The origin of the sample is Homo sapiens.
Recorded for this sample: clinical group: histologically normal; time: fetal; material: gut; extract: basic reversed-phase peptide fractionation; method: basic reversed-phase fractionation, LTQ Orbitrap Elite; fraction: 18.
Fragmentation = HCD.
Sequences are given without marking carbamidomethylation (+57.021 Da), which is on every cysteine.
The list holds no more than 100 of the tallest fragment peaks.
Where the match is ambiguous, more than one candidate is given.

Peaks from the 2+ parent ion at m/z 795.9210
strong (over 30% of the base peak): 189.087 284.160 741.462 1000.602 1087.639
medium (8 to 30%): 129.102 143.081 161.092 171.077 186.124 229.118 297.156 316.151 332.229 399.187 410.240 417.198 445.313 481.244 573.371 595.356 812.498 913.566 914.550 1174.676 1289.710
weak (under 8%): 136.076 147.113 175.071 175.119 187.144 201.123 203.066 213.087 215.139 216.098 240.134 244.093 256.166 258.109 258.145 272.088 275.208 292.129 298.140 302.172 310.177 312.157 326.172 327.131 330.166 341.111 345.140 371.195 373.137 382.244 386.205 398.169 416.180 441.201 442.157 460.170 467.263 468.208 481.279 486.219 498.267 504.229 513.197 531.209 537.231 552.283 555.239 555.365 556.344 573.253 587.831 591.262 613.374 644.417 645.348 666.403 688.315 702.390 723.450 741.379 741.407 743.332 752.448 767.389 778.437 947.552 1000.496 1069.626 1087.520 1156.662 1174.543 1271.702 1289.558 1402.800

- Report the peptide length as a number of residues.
  16 residues.

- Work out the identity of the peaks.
  147.113 → y1
275.208 → y2
332.229 → y3
445.313 → y4
573.371 → y5
741.462 → y7
812.498 → y8
189.087 → b2
302.172 → b3
417.198 → b4
504.229 → b5
591.262 → b6
129.102 → y1-H2O
556.344 → y5-NH3
171.077 → b2-H2O
284.160 → b3-H2O
399.187 → b4-H2O
486.219 → b5-H2O
573.253 → b6-H2O
161.092 → a2
240.134 → APA internal
297.156 → PAQ internal
298.140 → LDS-H2O internal
312.157 → TLD-H2O internal
316.151 → LDS internal
330.166 → TLD internal
410.240 → PAQL internal
467.263 → PAQLG internal
595.356 → PAQLGK internal

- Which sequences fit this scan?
  STLDSSSTAPAQLGKK
Posterior probability: 99%

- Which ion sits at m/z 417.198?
  The peak at m/z 417.198 is assigned to b4, which represents the first 4 residues (STLD), charge 1+.

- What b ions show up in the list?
  b2, b3, b4, b5 and b6.

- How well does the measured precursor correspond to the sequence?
  The expected m/z is 795.9203, making the error +0.9 ppm.

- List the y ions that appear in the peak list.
  y1, y2, y3, y4, y5, y7 and y8.